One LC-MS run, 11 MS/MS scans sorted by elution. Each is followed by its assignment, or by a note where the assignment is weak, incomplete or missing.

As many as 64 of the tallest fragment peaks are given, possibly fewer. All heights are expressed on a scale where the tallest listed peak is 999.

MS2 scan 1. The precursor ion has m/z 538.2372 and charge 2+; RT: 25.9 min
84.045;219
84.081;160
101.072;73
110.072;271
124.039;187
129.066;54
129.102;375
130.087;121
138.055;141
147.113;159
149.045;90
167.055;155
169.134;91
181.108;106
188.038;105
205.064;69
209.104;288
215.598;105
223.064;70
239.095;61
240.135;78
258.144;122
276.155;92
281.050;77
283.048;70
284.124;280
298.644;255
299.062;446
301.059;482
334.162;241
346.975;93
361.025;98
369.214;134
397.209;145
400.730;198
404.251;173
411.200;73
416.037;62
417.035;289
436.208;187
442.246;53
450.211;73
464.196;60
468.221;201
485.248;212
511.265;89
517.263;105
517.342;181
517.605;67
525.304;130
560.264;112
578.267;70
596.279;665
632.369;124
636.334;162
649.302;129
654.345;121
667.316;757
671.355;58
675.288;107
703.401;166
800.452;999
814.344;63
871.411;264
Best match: GM[+15.9949]PVDC[+57.0215]PQR (0.45)
Fragment ions: 84.05 = imm Q-17, 101.07 = imm Q, 205.06 = b_2, 436.21 = y_7^2, 560.26 = y_4, 675.29 = y_5, 871.41 = y_7

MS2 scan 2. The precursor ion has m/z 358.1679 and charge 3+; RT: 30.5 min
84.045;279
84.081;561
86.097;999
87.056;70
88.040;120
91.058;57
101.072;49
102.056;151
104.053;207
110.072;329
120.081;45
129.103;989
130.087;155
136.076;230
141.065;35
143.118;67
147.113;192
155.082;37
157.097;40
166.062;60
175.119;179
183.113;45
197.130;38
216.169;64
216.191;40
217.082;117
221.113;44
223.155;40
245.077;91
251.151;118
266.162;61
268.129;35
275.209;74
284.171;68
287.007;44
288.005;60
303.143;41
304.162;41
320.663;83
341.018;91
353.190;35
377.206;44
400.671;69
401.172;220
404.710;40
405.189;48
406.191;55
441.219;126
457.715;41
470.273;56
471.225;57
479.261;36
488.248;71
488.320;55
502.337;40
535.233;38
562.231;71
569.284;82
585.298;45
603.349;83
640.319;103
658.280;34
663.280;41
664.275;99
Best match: MDEYHLHK (0.50)
Fragment ions: 84.05 = imm E-18, 84.08 = imm K-17, 86.10 = imm L/I, 88.04 = imm D, 102.06 = imm E, 104.05 = imm M, 110.07 = imm H, 129.10 = y_1-18, 130.09 = y_1-17, 136.08 = imm Y, 147.11 = y_1, 266.16 = y_2-18, 284.17 = y_2, 404.71 = y_6-18^2, 471.23 = y_7^2

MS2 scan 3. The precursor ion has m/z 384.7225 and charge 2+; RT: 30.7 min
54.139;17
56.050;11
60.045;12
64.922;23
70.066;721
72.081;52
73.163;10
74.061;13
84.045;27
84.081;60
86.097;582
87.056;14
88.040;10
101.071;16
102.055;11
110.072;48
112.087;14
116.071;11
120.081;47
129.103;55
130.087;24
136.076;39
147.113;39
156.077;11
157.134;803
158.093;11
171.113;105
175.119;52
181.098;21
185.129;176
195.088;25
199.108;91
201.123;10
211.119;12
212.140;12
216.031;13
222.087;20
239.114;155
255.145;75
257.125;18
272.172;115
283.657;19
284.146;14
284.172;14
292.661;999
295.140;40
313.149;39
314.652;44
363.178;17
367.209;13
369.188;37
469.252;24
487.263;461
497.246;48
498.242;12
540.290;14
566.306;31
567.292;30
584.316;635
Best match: ALPTNPR (0.65)
Fragment ions: 70.07 = imm P, 74.06 = imm T, 86.10 = imm L/I, 87.06 = imm N, 112.09 = imm R-17, 157.13 = a_2, 158.09 = y_1-17, 171.11 = internal PT-28, 175.12 = y_1, 181.10 = internal PT-18, 185.13 = b_2, 199.11 = internal PT, 255.15 = y_2-17, 272.17 = y_2, 283.66 = y_5-18^2, 284.15 = y_5-17^2, 292.66 = y_5^2, 295.14 = internal PTN-18, 313.15 = internal PTN, 369.19 = y_3-17, 469.25 = y_4-18, 487.26 = y_4, 566.31 = y_5-18, 567.29 = y_5-17, 584.32 = y_5

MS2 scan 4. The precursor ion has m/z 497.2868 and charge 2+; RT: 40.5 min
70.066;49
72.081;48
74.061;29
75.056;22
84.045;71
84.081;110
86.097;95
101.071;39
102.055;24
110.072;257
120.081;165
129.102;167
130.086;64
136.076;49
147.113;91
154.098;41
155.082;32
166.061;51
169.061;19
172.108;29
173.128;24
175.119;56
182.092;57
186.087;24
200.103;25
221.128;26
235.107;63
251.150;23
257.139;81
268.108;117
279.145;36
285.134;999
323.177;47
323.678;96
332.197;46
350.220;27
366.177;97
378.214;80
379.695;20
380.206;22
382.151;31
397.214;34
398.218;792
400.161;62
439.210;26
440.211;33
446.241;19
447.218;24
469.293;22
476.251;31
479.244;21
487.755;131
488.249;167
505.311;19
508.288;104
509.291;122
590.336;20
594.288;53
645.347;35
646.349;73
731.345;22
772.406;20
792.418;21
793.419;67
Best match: unknown

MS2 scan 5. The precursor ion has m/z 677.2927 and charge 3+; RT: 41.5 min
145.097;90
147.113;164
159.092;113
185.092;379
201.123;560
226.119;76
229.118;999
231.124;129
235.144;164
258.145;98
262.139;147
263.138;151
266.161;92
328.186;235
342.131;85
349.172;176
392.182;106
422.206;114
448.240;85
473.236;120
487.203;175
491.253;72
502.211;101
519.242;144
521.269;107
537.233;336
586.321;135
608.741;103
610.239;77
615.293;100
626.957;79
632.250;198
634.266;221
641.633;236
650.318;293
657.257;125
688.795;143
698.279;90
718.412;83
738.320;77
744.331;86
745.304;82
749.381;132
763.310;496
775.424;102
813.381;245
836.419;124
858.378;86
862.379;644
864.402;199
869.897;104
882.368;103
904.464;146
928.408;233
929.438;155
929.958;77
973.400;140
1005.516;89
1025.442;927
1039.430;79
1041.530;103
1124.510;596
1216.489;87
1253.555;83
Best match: no reliable match
Seems to contain ions of: VEVYVEDQEDK, 2+, precursor 676.82. Ions: 147.11 = y_1, 229.12 = b_2, 262.14 = y_2, 328.19 = b_3, 491.25 = b_4, 519.24 = y_4, 634.27 = y_5, 763.31 = y_6, 862.38 = y_7, 1025.44 = y_8, 1124.51 = y_9, 1253.56 = y_10

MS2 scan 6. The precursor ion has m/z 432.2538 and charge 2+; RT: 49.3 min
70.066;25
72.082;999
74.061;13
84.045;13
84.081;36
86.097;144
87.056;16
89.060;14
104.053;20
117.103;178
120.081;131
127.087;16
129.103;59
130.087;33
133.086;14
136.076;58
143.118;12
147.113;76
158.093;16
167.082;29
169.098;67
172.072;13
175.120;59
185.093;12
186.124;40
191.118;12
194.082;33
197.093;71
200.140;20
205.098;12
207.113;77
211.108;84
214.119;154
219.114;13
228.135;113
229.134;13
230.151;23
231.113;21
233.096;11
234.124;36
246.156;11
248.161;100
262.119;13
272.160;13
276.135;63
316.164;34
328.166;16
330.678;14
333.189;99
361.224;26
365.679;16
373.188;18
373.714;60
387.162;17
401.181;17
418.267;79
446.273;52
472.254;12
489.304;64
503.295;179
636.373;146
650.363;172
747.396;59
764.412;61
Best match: VQFAGLTK (0.90)
Fragment ions: 72.08 = imm V, 74.06 = imm T, 84.05 = imm Q-17, 84.08 = imm K-17, 86.10 = imm L/I, 120.08 = imm F, 129.10 = y_1-18, 130.09 = y_1-17, 147.11 = y_1, 191.12 = internal FA-28, 200.14 = a_2, 211.11 = b_2-17, 219.11 = internal FA, 228.14 = b_2, 230.15 = y_2-18, 248.16 = y_2, 272.16 = internal GLT, 276.14 = internal QF, 373.71 = y_7-18^2, 418.27 = y_4, 489.30 = y_5, 636.37 = y_6

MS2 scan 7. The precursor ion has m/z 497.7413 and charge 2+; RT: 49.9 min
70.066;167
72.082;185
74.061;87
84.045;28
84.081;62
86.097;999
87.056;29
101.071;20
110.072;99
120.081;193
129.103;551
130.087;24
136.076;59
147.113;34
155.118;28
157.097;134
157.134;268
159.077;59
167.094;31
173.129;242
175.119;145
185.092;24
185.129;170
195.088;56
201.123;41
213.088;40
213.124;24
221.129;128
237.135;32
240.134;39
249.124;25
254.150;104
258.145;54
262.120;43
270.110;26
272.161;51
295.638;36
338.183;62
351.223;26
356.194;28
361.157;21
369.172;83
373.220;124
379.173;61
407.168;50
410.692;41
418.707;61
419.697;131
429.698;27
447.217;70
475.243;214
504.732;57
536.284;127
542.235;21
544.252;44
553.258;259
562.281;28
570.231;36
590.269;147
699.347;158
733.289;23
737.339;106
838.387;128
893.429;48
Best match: RTFDNWR (0.40)
Fragment ions: 74.06 = imm T, 87.06 = imm N, 120.08 = imm F, 175.12 = y_1, 295.64 = y_4^2, 369.17 = y_5^2, 410.69 = b_6^2, 419.70 = y_6^2, 475.24 = y_3, 590.27 = y_4, 737.34 = y_5, 838.39 = y_6

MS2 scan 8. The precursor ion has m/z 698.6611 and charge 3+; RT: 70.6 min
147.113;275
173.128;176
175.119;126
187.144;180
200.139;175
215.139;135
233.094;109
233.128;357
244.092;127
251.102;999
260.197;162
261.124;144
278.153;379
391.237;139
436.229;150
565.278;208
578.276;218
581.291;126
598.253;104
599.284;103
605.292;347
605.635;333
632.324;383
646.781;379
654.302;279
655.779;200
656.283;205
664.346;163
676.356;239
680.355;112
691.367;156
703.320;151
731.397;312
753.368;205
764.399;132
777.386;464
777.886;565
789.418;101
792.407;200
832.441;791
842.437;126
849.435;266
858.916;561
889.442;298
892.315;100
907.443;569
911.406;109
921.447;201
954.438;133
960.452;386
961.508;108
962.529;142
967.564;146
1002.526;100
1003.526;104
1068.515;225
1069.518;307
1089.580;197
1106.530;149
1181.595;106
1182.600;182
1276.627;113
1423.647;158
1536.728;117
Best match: unassigned

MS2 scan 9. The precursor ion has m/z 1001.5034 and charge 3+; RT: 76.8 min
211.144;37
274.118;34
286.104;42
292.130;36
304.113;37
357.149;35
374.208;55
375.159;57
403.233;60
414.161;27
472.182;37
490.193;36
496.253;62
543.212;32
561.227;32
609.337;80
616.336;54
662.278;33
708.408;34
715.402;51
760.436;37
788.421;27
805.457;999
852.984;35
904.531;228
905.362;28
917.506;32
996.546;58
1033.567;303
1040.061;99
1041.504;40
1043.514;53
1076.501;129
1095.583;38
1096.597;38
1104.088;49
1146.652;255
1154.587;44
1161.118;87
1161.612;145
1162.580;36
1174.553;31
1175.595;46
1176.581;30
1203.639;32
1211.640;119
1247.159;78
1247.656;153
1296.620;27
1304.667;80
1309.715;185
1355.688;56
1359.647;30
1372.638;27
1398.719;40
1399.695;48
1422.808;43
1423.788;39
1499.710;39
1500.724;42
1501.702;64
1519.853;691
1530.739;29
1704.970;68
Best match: not identified

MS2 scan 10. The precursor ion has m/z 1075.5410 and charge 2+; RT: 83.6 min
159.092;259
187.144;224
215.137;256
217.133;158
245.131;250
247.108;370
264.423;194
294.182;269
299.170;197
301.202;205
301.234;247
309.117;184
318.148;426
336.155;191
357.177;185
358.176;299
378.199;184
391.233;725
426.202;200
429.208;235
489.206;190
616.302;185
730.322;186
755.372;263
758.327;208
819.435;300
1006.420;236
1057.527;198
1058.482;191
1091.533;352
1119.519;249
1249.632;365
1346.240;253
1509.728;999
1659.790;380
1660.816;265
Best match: no reliable match

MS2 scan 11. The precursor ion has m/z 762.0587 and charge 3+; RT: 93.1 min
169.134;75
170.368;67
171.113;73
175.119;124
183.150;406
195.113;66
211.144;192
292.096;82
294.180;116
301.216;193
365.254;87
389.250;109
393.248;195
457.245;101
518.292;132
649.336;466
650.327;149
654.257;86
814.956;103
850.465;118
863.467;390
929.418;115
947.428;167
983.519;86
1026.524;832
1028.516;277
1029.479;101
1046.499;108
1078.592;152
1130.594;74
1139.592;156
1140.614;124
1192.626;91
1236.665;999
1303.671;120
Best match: none found
Seems to contain ions of: GSM[+15.9949]FNTPPVVPIYTLMETLR, 3+, precursor 761.39. Ions: 175.12 = y_1, 292.10 = b_3, 389.25 = y_3, 518.29 = y_4, 649.34 = y_5, 654.26 = b_6, 863.47 = y_7, 947.43 = b_9, 1026.52 = y_8, 1046.50 = b_10, 1236.67 = y_10

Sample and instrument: In terms of species, the sample is from Segatella baroniae B14. Sample conditions: strain: B14; material: cells; medium: M2-B. Proteins were proteolysed with trypsin. Instrument: Q Exactive HF (fragmentation by HCD).